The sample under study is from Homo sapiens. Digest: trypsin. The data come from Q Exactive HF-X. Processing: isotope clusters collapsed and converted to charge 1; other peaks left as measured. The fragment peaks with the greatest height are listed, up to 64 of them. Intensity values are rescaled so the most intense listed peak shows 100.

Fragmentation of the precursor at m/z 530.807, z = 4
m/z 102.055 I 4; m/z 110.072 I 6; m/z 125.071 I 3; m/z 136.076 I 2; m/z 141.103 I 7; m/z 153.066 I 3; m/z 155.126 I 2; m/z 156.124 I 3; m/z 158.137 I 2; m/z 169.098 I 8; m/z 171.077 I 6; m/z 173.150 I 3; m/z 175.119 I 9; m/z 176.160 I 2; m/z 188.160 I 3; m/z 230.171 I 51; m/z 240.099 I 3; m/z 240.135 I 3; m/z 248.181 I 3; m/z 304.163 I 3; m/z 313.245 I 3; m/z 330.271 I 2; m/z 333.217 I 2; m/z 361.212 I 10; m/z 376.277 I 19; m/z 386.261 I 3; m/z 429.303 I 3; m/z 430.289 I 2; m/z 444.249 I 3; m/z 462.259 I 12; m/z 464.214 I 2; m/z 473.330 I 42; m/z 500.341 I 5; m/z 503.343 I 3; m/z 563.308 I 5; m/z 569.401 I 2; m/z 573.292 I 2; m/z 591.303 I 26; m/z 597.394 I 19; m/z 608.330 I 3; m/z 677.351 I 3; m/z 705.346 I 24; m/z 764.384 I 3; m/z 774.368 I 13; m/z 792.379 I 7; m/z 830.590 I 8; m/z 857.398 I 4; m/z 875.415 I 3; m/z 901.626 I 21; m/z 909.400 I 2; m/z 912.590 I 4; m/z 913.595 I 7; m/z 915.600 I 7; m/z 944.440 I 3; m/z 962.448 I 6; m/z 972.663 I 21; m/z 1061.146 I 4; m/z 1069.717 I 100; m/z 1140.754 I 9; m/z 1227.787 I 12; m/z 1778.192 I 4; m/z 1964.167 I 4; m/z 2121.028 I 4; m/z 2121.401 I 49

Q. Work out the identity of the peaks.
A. 376.277 y1 | 473.330 y2 | 830.590 y3 | 901.626 y4 | 972.663 y5 | 1069.717 y6 | 1140.754 y7 | 1227.787 y8 | 361.212 b1 | 462.259 b2 | 591.303 b3 | 705.346 b4 | 792.379 b5 | 444.249 b2-H2O | 573.292 b3-H2O | 774.368 b5-H2O | 875.415 b6-H2O | 962.448 b7-H2O | 333.217 a1 | 563.308 a3 | 677.351 a4 | 764.384 a5 | 141.103 int AP-CO | 169.098 int AP | 240.135 int APA | 429.303 int AK[TMT6plex] | 500.341 int AAK[TMT6plex] | 597.394 int PAAK[TMT6plex] | 102.055 E immonium | 230.171 cleaved tag

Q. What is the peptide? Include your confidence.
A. [TMT6plex]-MTENSTSAPAAK[TMT6plex]PK[TMT6plex] (high)

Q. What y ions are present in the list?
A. y1, y2, y3, y4, y5, y6, y7 and y8.

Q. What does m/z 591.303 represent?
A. Identity of m/z 591.303: b3 - the first 3 residues (MTE), charge 1+.

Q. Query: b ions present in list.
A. b1, b2, b3, b4 and b5.

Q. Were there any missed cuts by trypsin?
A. It has none.